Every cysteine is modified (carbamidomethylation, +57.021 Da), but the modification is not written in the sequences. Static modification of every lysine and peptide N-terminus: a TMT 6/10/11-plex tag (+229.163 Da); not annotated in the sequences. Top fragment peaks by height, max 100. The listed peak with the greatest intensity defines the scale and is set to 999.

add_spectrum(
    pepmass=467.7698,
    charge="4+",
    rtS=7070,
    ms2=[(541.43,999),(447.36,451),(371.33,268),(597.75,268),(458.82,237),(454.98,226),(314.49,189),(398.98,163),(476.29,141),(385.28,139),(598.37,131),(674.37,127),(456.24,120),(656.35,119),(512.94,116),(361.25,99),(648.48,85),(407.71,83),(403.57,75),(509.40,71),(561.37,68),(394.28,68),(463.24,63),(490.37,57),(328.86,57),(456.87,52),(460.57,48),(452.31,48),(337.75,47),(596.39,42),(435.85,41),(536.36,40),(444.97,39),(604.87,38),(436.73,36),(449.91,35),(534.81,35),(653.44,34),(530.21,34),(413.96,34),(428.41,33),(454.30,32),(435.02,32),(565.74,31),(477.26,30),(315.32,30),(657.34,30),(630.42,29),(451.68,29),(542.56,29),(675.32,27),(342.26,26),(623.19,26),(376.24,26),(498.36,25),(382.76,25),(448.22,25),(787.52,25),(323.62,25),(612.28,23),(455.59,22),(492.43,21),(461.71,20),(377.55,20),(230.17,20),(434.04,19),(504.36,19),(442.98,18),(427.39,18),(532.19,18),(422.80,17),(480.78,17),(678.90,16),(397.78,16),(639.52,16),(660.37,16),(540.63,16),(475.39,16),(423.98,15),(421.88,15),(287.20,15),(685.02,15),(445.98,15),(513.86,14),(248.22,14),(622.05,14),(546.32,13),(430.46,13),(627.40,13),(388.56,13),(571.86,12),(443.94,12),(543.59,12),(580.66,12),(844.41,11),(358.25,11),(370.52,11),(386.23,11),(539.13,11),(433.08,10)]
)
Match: VFPTLGIM(+15.99)HHNK - very high
Elemental formula: C80[13C]8H140N20[15N]2O20S; Share of listed intensity explained: 42%; Backbone bonds with an ion: 9 of 11; Neutral mass: 1867.050 Da; Termini: one end was not made by the enzyme
Peak identities:
y1	376.24
y2	490.37
y3++	314.49
y5++	456.24
y6++	512.94
y7++	541.43
y7+++	361.25
y8++	597.75
y8+++	398.98
y9++	648.48
b2	476.29
b4	674.37
b5	787.52
b4-H2O	656.35
b2 isotope	477.26
b4-H2O isotope	657.34
b4 isotope	675.32

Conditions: The sample was prepared from Rattus norvegicus. The sample: strain: Han Wistar (RjHan:WI); time: 12 weeks on diet; diet: CDAA and CSAA animals mixed in one TMT plex. Proteolysis: trypsin. Fragment spectra were generated by CID and measured on Orbitrap Fusion Lumos. Low-resolution MS/MS; allow 0.5 m/z on fragment masses.